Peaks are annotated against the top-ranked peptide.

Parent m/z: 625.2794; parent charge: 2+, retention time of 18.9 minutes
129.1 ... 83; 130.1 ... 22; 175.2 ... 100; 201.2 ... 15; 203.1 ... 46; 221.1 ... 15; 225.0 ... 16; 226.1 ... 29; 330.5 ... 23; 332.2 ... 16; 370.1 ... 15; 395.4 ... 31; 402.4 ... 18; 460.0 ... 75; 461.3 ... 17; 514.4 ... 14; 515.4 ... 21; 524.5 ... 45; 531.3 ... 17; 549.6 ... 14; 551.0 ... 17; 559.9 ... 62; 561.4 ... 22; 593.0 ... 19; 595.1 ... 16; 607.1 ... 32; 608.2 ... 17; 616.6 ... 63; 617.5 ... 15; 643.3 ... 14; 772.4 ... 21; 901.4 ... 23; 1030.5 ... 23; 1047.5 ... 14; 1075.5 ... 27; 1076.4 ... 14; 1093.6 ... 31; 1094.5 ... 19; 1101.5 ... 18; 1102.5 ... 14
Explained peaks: 402.4 = y3, 531.3 = y4, 395.4 = y6^2+, 460.0 = y7^2+, 1047.5 = y8, 524.5 = y8^2+, 559.9 = y9^2+, 203.1 = b2, 332.2 = b3, 461.3 = b4, 1075.5 = b9, 514.4 = y4-NH3, 643.3 = y5-NH3, 772.4 = y6-NH3, 1030.5 = y8-NH3, 515.4 = y8-H2O^2+, 1101.5 = y9-NH3, 175.2 = y1 or a2, 901.4 = y7-NH3 or b8-H2O, 616.6 = precursor-H2O^2+, 1076.4 = b9 13C, 1102.5 = y9-NH3 13C
Top candidate: MAEEEEEARR
P(correct): 99%
PTMs: none
Intensity explained: 62%
Protein: Kinetoplast-associated protein, putative (Tb08.10K10.440, Q57YV4)
Protein positions: 748-757
Measured neutral mass: 1248.544 Da

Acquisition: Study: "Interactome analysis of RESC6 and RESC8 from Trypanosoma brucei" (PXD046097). Sample source (organism): Trypanosoma brucei. Sample conditions: strain: procyclic form 29-13; material: mitochondrial extract; extract: streptavidin pulldown of biotinylated proteins; genotype: RESC6-TurboID, RESC14 RNAi. Cleavage enzyme: trypsin. For these measurements the instrument was Orbitrap Fusion Lumos and fragmentation was done by HCD. The fragment scans are low resolution (about ±0.5 m/z).